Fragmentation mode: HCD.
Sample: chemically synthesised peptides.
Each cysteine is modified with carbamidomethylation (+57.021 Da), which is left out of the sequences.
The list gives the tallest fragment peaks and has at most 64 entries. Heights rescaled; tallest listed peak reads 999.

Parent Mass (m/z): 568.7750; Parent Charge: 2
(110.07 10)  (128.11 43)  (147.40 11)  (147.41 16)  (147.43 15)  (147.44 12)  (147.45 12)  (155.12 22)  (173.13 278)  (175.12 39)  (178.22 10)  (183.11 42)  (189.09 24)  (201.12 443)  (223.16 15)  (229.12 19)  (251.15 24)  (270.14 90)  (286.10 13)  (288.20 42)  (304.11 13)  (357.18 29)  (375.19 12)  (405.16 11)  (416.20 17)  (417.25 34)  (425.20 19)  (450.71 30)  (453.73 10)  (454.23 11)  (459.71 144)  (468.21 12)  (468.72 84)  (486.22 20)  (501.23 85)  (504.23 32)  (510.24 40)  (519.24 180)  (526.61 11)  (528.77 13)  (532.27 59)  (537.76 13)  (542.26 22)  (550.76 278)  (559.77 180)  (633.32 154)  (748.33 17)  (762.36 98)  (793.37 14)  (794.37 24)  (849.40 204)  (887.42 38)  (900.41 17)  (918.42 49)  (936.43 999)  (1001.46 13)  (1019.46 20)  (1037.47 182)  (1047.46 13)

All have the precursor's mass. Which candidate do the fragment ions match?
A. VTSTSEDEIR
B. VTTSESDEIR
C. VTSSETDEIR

The answer is C.

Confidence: 0.99
Peaks accounted for: 175.12 y1 | 288.20 y2 | 417.25 y3 | 532.27 y4 | 633.32 y5 | 762.36 y6 | 849.40 y7 | 425.20 y7++ | 936.43 y8 | 468.72 y8++ | 1037.47 y9 | 519.24 y9++ | 201.12 b2 | 375.19 b4 | 504.23 b5 | 416.20 y7-H2O++ | 918.42 y8-H2O | 459.71 y8-H2O++ | 1019.46 y9-H2O | 510.24 y9-H2O++ | 183.11 b2-H2O | 270.14 b3-H2O | 357.18 b4-H2O | 486.22 b5-H2O | 173.13 a2 | 559.77 parent-H2O++ | 189.09 internal TS | 286.10 internal SSE-H2O | 304.11 internal SSE | 405.16 internal TSSE